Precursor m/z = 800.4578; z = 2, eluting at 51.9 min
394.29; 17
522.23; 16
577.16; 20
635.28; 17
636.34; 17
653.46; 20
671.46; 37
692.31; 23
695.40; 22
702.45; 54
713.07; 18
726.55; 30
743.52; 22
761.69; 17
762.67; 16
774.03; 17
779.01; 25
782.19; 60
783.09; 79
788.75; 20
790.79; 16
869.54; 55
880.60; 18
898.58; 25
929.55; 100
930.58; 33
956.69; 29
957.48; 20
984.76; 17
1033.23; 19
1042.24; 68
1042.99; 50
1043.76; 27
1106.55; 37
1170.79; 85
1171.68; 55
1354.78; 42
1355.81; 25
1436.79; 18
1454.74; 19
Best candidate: GASTIQLQVNQTIVK
Estimated confidence: probable
Next best: none close
Precursor mass error: +1.2 ppm | Explained intensity: 39% | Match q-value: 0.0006 | Residues whose order the peaks leave open: G1-I5, Q6-L7, Q8-V9, N10-I13, V14-K15
Peak annotations:
929.55	y8
1170.79	y10
1171.68	y10 13C
702.45	y6
1354.78	b13
671.46	b7
930.58	y8 13C
1355.81	b13 13C
898.58	b9
653.46	b7-18
1436.79	b14-17
880.60	b9-18

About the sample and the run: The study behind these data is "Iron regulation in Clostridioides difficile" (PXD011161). Taxonomy: Clostridioides difficile 050-P50-2011. Sample conditions: material: cells (cytoplasmic proteome); genotype: wild type; treatment: high iron; dose: 15 µM iron; time: exponential growth phase; medium: Clostridium difficile minimal medium (CDMM). The peptides come from proteins digested with trypsin. Run on LTQ Orbitrap Elite, fragmented with CID. The fragment scans are low resolution (about ±0.5 m/z).